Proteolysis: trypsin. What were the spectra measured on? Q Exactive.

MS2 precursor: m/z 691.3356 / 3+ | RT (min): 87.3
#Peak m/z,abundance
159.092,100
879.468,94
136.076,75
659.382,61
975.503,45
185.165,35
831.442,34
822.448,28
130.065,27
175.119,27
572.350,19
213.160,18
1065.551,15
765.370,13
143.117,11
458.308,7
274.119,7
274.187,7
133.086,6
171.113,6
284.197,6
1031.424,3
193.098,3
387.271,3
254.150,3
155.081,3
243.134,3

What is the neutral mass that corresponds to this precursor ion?
(m/z − 1.00728) × 3 = 2070.985 Da.

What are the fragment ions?
y1 (175.119); y2 (274.187); y3 (387.271); y4 (458.308); y5 (572.350); y6 (659.382); y7 (822.448); y8 (879.468); y9 (1065.551); b2 (213.160); a2 (185.165); int(SW) (274.119); int(ALV) (284.197); Y immonium (136.076); W immonium (159.092)

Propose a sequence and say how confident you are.
VLSWYDNEWGYSNALVR
Probability correct: 0.99